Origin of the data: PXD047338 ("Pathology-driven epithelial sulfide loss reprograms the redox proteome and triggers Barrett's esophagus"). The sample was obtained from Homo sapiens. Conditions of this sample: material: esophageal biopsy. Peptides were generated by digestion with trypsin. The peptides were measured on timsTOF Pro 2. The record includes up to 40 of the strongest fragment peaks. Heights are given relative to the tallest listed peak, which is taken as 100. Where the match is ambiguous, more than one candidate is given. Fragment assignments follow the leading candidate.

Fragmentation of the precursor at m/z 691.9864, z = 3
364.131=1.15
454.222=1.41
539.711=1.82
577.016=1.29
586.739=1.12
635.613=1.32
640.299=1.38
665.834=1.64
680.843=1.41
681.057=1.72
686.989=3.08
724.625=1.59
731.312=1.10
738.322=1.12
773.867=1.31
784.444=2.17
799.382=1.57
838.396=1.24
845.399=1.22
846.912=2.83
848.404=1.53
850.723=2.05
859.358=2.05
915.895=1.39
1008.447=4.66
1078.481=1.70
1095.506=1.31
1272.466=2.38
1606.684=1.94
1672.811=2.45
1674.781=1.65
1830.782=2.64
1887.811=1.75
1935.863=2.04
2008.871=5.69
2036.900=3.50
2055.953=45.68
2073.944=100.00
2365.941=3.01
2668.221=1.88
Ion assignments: y7 = 784.444, y16²⁺ = 846.912, b10²⁺ = 539.711, b16²⁺ = 859.358, b17 +L = 1830.782, b17²⁺ = 915.895, y16-H2O = 1674.781, y16-NH3²⁺ = 838.396, b3-H2O = 364.131, b12-H2O = 1272.466, precursor = 2073.944
Peptide candidates:
- FSM(ox)PGFKGEGPDVDVNLPK with an aluminium ion in place of three protons (+23.958 Da) (unlocalised)	weak